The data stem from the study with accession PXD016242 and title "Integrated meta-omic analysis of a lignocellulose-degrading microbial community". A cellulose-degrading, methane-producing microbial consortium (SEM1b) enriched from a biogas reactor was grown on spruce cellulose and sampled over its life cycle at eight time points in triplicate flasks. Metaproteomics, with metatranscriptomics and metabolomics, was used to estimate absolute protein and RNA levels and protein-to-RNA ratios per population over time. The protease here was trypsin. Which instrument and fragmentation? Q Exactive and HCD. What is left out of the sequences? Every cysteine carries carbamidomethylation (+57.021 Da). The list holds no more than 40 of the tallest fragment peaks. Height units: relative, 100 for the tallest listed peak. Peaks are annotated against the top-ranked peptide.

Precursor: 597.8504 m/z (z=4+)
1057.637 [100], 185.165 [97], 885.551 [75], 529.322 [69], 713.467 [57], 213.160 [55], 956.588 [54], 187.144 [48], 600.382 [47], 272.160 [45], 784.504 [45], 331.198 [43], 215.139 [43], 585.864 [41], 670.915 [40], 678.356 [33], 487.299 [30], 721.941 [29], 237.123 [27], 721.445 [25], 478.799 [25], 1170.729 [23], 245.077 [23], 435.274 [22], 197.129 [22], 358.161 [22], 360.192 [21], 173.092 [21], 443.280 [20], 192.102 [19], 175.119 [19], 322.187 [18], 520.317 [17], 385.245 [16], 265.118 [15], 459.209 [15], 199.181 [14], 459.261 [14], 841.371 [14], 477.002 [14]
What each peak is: y3 +PSK at 331.198, y4 +R at 487.299, y5 +L at 600.382, y6 +L at 713.467, y7 +A at 784.504, y8 +T at 885.551, y8^2+ at 443.280, y9 +A at 956.588, y9^2+ at 478.799, y10 +T at 1057.637, y10^2+ at 529.322, y11 +I at 1170.729, y11^2+ at 585.864, y13^2+ +GL at 670.915, y14^2+ +T at 721.445, b2 +VL at 213.160, y10-H2O^2+ at 520.317, b4-H2O at 459.261, a2 at 185.165, TA internal at 173.092, TI-CO internal at 187.144, TI-H2O internal at 197.129, TI internal at 215.139, YT-CO internal at 237.123, DE internal at 245.077, YT internal at 265.118, LTG internal at 272.160, IDE internal at 358.161, LTGL internal at 385.245, TIDE internal at 459.209, y14^2+ iso1 at 721.941
Putative peptide: VLYTIDELTGLITATALLRPSK
P(correct): 99%
Competing matches: none found
Molecular formula: C109H186N26O33
Calculated mass: 2387.3676 Da
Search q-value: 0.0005
Source protein: Metal dependent phosphohydrolase (TEPIRE1_0773, F4LWJ8)
Precursor neutral mass: 2387.372 Da